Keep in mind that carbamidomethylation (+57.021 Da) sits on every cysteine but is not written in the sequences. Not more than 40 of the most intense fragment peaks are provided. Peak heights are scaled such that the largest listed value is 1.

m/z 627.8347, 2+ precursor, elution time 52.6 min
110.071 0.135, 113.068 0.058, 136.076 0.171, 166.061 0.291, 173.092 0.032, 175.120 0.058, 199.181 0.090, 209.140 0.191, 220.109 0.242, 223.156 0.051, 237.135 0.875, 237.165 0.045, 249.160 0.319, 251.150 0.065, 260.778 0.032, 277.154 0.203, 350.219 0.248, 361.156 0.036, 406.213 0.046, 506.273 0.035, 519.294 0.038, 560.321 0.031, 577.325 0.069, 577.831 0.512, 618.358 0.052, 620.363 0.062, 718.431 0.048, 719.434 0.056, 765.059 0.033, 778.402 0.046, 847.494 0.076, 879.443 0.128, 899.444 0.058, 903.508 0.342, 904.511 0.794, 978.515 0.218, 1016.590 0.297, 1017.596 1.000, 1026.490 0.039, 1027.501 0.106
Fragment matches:
* 249.16 = a2+
* 978.52 = y8+
* 277.15 = b2+
* 136.08 = Y immonium
* 879.44 = y7+
* 618.36 = y5+
* 778.40 = y6+
* 406.21 = y3+
* 519.29 = y4+
Peptide call: YIVTCVIMQK, very high
Molecular formula: C56H95N13O15S2
Monoisotopic mass: 1253.6512 Da
Precursor mass error: +2.9 ppm
Bonds covered: 6 of 9
Measured neutral mass: 1253.655 Da
Likely interfering peptide: VHIGQVIMSIR, 2+, precursor 626.87. Ions: y1+ 175.12, b2+ 237.14, b3+ 350.22, y4+ 506.27, y6+ 718.43, y8+ 903.51, y9+ 1016.59

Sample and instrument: Sample organism: Mus musculus. Conditions of this sample: material: primary myoblasts; genotype: floxed control (Tnf flox); time: 2 days differentiation; extract: nuclear protein fraction. The digest was prepared with trypsin. Instrument: Orbitrap Exploris 480, HCD.